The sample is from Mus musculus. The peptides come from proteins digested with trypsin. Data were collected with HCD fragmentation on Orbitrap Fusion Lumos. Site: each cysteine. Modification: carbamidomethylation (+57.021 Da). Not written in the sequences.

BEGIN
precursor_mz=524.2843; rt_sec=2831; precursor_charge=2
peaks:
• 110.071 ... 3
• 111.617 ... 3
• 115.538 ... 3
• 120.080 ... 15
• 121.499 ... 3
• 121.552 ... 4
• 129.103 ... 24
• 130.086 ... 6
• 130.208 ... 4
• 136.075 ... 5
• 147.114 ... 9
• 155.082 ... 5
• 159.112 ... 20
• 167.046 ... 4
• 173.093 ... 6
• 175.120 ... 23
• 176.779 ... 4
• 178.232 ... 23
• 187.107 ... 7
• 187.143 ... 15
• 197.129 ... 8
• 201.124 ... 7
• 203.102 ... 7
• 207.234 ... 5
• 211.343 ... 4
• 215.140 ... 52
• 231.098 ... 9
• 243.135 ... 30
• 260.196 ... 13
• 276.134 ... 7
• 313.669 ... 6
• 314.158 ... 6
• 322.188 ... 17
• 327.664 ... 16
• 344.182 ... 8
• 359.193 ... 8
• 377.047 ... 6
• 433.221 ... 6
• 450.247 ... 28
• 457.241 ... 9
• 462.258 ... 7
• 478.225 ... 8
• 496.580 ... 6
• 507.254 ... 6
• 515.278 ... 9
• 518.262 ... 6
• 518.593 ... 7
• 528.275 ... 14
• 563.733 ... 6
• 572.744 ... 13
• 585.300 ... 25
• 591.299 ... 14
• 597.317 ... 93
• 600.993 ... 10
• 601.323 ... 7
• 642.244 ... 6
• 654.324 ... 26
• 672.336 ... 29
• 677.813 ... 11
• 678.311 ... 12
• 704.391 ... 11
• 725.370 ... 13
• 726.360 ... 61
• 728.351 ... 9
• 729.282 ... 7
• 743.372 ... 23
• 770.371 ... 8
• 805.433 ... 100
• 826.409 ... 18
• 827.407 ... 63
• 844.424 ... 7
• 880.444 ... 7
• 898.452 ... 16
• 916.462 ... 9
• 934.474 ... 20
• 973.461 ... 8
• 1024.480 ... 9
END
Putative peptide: LETLESDIK
P(correct): 99%
Modified residues: none; Monoisotopic mass: 1046.5496 Da; Precursor error: +4.3 ppm; Backbone bonds with an ion: 7 of 8; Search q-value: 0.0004; Protein: Phosphatidylinositol 4-phosphate 3-kinase C2 domain-containing subunit alpha (Pik3c2a, Q61194); Protein positions: 864-872; Neutral mass: 1046.554 Da
Peak assignments: 129.10 = y1-H2O | 130.09 = y1-NH3 | 147.11 = y1 | 215.14 = a2 | 243.14 = b2 | 260.20 = y2 | 344.18 = b3 | 462.26 = y4 | 515.28 = prec-H2O++ | 591.30 = y5 | 704.39 = y6 | 805.43 = y7 | 916.46 = y8-H2O | 934.47 = y8